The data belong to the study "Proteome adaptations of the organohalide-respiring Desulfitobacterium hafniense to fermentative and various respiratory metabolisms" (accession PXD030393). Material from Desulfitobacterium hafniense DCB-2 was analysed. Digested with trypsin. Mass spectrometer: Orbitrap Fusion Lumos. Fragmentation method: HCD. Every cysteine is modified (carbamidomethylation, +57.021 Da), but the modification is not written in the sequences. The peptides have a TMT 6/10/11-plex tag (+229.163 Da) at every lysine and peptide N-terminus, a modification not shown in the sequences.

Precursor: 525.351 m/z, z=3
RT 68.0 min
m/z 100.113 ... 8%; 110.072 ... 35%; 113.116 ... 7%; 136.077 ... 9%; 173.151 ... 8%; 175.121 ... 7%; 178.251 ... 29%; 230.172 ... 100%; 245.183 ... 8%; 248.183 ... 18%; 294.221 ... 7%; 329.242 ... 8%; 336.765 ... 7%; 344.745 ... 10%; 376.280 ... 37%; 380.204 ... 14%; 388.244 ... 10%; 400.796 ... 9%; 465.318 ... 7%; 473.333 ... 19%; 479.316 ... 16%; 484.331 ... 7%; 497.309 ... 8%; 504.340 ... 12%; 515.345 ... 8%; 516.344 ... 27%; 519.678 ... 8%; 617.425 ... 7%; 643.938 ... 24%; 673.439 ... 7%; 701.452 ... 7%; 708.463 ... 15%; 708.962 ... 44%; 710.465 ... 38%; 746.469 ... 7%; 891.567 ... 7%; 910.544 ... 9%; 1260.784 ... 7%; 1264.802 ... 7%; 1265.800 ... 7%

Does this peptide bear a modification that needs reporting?
None to report.

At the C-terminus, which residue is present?
Residue: lysine (K).

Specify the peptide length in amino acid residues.
Length: 7 residues.

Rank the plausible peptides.
* KLQEIQK: 99%

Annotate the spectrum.
230.172 whole tag; 294.221 b1^2+; 376.280 y1; 479.316 b4^2+; 504.340 y2; 519.678 parent-NH3^3+; 617.425 y3; 746.469 y4